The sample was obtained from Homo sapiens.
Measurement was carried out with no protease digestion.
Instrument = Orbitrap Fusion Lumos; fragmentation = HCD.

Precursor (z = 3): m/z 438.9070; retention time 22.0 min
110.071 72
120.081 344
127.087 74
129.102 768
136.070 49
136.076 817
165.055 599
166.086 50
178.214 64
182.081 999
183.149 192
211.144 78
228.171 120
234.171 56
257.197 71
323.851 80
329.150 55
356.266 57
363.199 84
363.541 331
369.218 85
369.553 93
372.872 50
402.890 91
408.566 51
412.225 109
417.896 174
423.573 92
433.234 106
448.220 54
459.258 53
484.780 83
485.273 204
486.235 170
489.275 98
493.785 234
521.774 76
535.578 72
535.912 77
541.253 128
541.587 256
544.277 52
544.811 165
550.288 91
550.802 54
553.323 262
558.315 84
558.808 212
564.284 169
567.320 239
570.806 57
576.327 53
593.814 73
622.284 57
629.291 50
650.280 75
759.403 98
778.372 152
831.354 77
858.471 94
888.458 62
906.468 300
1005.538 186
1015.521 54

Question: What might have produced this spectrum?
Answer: KVKKSDKGDFY
How sure: secure

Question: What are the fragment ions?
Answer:
mz,ion
182.08,y1
329.15,y2
629.29,y5
831.35,y7
544.28,y9^2
593.81,y10^2
228.17,b2
356.27,b3
493.79,b9^2
567.32,b10^2
211.14,b2-NH3
234.17,b4-NH3^2
484.78,b9-H2O^2
485.27,b9-NH3^2
558.32,b10-H2O^2
558.81,b10-NH3^2
433.23,precursor-NH3^3
448.22,int KGDF
459.26,int KKSD
120.08,imm. F
136.08,imm. Y

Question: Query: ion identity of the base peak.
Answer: m/z 182.081 represents y1, namely the last residue (Y), charge 1+.